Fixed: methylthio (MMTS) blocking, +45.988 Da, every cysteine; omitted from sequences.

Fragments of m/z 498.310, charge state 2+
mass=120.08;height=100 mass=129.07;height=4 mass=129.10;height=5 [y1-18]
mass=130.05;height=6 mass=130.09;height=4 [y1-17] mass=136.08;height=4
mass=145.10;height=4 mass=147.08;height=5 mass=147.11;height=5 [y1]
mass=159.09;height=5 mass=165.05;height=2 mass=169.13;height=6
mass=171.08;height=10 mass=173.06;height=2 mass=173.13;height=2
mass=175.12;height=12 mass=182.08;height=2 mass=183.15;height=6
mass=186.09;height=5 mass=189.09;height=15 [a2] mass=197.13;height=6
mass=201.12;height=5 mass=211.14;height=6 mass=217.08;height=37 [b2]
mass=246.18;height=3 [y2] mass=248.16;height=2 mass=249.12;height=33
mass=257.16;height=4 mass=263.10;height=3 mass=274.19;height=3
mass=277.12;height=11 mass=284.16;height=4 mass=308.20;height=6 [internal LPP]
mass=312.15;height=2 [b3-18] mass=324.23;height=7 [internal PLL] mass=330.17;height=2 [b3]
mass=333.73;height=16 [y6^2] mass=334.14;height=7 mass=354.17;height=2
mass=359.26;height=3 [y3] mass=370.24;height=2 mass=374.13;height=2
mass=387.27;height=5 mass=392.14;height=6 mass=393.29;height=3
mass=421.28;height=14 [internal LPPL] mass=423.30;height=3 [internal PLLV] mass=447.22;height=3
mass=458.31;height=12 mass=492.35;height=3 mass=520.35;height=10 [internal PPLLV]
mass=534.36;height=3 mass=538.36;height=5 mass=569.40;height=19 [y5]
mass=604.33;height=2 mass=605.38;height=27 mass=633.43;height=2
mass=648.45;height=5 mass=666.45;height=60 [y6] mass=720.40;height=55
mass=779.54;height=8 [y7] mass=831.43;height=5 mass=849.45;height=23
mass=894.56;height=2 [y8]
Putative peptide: TDLPPLLVK [99%]
Monoisotopic mass: 994.6063 Da
Probable co-eluting peptide: FEDFALVR [z=2] - y1 at 175.12 | y2 at 274.19 | b2 at 277.12 | y3 at 387.27 | b3 at 392.14 | y4 at 458.31 | y5 at 605.38 | y6 at 720.40 | y7 at 849.45

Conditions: Sample organism: Marchantia polymorpha. Digestion protease: trypsin. Acquisition details: instrument Orbitrap Exploris 480, fragmentation HCD.